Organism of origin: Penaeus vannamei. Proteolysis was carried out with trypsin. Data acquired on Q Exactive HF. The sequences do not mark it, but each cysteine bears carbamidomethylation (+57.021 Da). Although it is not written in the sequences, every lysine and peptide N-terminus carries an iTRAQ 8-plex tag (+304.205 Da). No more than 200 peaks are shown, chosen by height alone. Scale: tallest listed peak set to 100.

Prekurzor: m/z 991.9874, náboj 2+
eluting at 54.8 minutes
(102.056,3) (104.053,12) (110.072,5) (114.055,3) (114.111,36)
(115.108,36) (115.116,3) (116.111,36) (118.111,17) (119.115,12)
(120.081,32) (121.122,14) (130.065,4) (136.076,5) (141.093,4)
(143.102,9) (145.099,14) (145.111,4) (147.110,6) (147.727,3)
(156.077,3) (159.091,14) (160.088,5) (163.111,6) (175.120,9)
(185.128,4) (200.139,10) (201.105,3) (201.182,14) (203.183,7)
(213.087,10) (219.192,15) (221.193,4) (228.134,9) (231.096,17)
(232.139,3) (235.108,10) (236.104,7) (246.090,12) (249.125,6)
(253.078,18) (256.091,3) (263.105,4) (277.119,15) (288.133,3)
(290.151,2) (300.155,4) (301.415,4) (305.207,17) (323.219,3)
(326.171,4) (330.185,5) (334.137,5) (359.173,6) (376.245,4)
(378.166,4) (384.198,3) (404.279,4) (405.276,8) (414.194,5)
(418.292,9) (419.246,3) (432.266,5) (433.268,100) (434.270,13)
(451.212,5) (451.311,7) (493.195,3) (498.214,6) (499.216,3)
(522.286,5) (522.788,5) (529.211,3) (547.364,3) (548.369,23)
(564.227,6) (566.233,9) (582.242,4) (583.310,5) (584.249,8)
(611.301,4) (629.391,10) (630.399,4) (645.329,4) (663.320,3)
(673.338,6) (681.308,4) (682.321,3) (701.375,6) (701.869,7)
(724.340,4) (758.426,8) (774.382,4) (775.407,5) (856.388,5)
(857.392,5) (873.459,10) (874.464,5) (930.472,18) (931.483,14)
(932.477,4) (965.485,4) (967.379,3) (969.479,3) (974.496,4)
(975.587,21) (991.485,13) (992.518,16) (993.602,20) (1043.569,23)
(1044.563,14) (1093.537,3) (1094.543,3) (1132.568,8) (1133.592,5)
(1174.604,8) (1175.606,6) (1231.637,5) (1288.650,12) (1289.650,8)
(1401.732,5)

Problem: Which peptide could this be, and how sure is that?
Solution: QPVEDGIMNIADFET
Confidence in the match: 0.99

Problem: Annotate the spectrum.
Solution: 433.27 [b1]; 115.11 [tag reporter]; 114.11 [tag reporter]; 116.11 [tag reporter]; 1043.57 [b7]; 930.47 [b6]; 118.11 [tag reporter]; 231.10 [y2-H2O]; 121.12 [tag reporter]; 1044.56 [b7 isotope]; 931.48 [b6 isotope]; 434.27 [b1 isotope]; 119.12 [tag reporter]; 1288.65 [b9]; 104.05 [immonium M]; 629.39 [b3]; 873.46 [b5]; 1174.60 [b8]; 758.43 [b4]; 405.28 [a1]; 1289.65 [b9 isotope]; 359.17 [internal IMN]; 1175.61 [b8 isotope]; 564.23 [y5-H2O]; 874.46 [b5 isotope]; 1401.73 [b10]; 334.14 [internal ADF]; 326.17 [internal PVE]; 611.30 [internal PVEDGI]; 378.17 [y3-H2O]; 630.40 [b3 isotope]; 582.24 [y5]; 300.16 [internal IAD]; 493.20 [y4-H2O]; 115.12 [tag reporter]; 102.06 [y1-H2O]